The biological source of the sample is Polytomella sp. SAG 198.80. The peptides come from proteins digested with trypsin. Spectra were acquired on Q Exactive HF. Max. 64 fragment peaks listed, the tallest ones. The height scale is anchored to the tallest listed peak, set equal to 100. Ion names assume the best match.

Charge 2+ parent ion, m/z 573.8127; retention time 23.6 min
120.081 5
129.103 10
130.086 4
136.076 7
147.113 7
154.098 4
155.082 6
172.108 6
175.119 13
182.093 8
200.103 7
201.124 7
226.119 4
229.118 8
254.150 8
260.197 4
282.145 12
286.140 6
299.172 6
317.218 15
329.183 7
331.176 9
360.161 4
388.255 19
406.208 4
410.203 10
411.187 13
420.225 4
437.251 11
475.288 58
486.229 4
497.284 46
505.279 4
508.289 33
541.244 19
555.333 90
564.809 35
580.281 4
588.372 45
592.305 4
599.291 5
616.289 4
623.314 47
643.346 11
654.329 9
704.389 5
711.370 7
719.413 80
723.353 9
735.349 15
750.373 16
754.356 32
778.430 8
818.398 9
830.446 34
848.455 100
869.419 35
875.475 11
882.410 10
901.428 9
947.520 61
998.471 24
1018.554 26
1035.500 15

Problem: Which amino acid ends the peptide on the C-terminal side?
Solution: K, lysine.

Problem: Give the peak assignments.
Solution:
| m/z | ion |
|---|---|
| 147.11 | y1+ +K |
| 260.20 | y2+ +L |
| 317.22 | y3+ +G |
| 388.26 | y4+ +A |
| 588.37 | y6+ +VT |
| 719.41 | y7+ +M |
| 848.46 | y8+ +E |
| 947.52 | y9+ +V |
| 1018.55 | y10+ +A |
| 200.10 | b2+ +QA |
| 299.17 | b3+ +V |
| 129.10 | y1-H2O+ |
| 130.09 | y1-NH3+ |
| 830.45 | y8-H2O+ |
| 182.09 | b2-H2O+ |
| 282.15 | b3-NH3+ |
| 410.20 | b4-H2O+ |
| 411.19 | b4-NH3+ |
| 541.24 | b5-H2O+ |
| 869.42 | b9-H2O+ |
| 172.11 | a2+ |
| 564.81 | precursor-H2O++ |
| 201.12 | int VT |
| 229.12 | int VE |
| 329.18 | int VTAG |
| 360.16 | int VEM |

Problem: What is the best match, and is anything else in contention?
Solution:
1) QAVEMVTAGLK [99%]

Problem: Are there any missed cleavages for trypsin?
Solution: Zero.

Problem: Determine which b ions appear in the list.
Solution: b2 and b3.

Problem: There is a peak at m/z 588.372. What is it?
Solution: The ion at m/z 588.372 is y6+, corresponding to the last 6 residues (VTAGLK), charge 1+.

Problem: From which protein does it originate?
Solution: isocitrate lyase (PPAR00522_LOCUS6380, A0A7S0UV70, Polytomella parva), residues 23 to 33.